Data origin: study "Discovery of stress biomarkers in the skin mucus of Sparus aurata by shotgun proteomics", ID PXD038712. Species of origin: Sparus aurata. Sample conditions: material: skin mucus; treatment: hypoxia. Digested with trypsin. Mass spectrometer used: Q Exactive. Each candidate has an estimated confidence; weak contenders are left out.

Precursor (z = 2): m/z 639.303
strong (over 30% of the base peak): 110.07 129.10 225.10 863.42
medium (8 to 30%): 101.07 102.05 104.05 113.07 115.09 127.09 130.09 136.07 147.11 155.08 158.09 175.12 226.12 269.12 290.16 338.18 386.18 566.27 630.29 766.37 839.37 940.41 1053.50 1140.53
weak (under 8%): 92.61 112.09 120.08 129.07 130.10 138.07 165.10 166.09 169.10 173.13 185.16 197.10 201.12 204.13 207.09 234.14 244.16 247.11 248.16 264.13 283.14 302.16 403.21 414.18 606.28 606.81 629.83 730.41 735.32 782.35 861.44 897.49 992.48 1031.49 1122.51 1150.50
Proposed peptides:
#1 HSLTGSEYPMR 0.99
Mods: none; Chemical formula: C54H84N16O18S; Monoisotopic mass: 1276.5870 Da; Intensity explained: 52%; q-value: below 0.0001; Measured neutral mass: 1276.591 Da; Order not fixed by the main ion series: S6-E7, P9-M10
Assignments:
175.12: y_1
403.21: y_3
566.27: y_4
782.35: y_6
839.37: y_7
940.41: y_8
1053.50: y_9
1140.53: y_10
225.10: b_2
338.18: b_3
158.09: y_1-NH3
386.18: y_3-NH3
1122.51: y_10-H2O
207.09: b_2-H2O
283.14: b_6-H2O²⁺
197.10: a_2
630.29: precursor-H2O²⁺
173.13: int(SL-CO)
201.12: int(SL)
102.05: E immonium
104.05: M immonium
110.07: H immonium
112.09: R-NH3 immonium
136.07: Y immonium